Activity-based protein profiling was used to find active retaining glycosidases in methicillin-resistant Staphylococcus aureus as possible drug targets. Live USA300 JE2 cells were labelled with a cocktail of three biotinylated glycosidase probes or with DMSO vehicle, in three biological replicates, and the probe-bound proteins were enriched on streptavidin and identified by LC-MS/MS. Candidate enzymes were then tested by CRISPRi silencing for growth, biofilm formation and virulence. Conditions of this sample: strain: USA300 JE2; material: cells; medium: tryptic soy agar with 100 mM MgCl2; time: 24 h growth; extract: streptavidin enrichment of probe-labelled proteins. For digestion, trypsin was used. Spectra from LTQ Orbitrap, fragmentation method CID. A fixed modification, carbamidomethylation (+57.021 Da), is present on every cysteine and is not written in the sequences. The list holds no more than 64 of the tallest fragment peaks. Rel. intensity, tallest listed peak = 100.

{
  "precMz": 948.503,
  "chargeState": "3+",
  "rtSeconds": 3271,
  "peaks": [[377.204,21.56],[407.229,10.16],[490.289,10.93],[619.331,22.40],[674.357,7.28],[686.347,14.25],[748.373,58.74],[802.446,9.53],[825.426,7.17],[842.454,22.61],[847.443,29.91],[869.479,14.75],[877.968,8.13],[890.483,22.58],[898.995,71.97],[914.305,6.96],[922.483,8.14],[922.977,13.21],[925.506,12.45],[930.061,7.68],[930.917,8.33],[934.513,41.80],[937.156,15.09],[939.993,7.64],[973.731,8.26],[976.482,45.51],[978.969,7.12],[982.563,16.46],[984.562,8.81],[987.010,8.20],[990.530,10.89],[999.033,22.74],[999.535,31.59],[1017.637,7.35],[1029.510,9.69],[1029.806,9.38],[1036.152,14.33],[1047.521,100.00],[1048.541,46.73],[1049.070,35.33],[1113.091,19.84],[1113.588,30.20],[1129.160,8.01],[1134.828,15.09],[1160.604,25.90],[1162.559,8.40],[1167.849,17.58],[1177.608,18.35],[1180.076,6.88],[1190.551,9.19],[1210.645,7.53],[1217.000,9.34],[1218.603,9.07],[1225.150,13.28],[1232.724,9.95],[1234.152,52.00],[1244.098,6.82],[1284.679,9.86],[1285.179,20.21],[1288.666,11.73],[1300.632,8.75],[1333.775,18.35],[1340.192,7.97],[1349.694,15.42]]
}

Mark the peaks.
377.204 = y3 +TEK | 490.289 = y4 +L | 619.331 = y5 +E | 748.373 = y6 +E | 847.443 = y7 +V | 976.482 = y8 +E | 1047.521 = y9 +A | 1160.604 = y10 +L | 1288.666 = y11 +Q | 674.357 = b6 | 802.446 = b7 +K | 842.454 = b15++ | 898.995 = b16++ +L | 934.513 = b17++ +A | 999.033 = b18++ +E | 1113.091 = b20++ +VE | 1177.608 = b21++ +E | 1234.152 = b22++ +L | 1284.679 = b23++ +T | 1029.510 = y9-H2O | 890.483 = b16-NH3++ | 925.506 = b17-H2O++ | 990.530 = b18-NH3++ | 1225.150 = b22-H2O++ | 1340.192 = b24-H2O++ | 999.535 = b18++ isotope | 1113.588 = b20++ isotope | 1285.179 = b23++ isotope

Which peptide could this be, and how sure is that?
GLNIEFKPLELTEAQLAEVEELTEK, 99%

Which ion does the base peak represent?
m/z 1047.521 is identified as y9, representing the last 9 residues (AEVEELTEK), charge 1+.

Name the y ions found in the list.
y3, y4, y5, y6, y7, y8, y9, y10 and y11.

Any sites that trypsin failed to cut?
Missed sites: 0.